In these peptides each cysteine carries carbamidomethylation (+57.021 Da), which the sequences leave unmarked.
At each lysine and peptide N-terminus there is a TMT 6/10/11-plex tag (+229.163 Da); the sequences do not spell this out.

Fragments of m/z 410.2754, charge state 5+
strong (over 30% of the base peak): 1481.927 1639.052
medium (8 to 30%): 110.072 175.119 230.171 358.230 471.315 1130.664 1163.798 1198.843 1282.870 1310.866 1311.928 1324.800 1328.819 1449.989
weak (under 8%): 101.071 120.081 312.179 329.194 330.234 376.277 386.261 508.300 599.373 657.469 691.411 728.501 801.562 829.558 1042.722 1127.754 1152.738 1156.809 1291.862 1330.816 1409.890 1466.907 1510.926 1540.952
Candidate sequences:
1) QLQHLLKPVKR [near certain]
Modifications: only the fixed ones; Mass error: +0.4 ppm; Explained intensity: 28%; Bonds covered: 7 of 10; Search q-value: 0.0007; From protein: Inositol 1,4,5-trisphosphate-gated calcium channel ITPR3 (ITPR3, Q14573); Position in protein: 2066-2076; Species: Homo sapiens; Order not shown by the fragments: L6-K7, P8-K10
Assignments:
ion	m/z
imm(Q)	101.071
imm(H)	110.072
y1	175.119
intact tag	230.171
a1	330.234
b1	358.230
b2	471.315
b3	599.373
y4	728.501
y6	1198.843
y7	1311.928

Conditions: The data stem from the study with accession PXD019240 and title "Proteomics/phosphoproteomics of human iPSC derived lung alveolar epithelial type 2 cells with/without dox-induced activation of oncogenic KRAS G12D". The sample was taken from Homo sapiens. The sample: strain: iPSC line with NKX2-1 GFP and SFTPC tdTomato reporters; material: iPSC-derived alveolar epithelial type 2 cells; genotype: doxycycline-inducible KRAS G12D in AAVS1; extract: whole proteome; tmt mix: doxycycline vs vehicle. Proteolysis: trypsin. Mass spectrometer used: Q Exactive HF-X. Fragment peaks have been charge-reduced to 1+ wherever their charge could be determined.